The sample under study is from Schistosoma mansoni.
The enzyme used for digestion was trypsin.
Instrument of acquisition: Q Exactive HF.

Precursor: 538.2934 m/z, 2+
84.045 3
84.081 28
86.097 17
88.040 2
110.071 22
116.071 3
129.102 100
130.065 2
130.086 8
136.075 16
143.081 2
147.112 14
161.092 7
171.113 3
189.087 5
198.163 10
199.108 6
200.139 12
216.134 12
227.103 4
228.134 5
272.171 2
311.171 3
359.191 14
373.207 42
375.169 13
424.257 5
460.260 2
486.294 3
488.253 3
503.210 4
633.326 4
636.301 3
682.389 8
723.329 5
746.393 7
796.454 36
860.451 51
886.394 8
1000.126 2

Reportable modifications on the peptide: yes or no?
Yes, it bears oxidation on M6.

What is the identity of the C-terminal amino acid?
Lysine, written K.

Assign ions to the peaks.
y1 (147.112) | y3 (373.207) | y4 (486.294) | y5 (633.326) | y8 (860.451) | b2 (216.134) | y1-H2O (129.102) | y1-NH3 (130.086) | y8-CH4SO (796.454) | b2-NH3 (199.108) | int(GGI) (228.134) | int(GGIM[+15.9949]) (375.169) | E-H2O immonium (84.045) | K-NH3 immonium (84.081) | L/I immonium (86.097)

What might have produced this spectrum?
  SKGGIM[+15.9949]IPEK, probability 0.99
Likely co-fragmented peptide: TSYSYNPDK, 2+, precursor 537.74. Ions: b2 (189.087) | y3 (359.191) | y5 (636.301) | y6 (723.329) | y7 (886.394)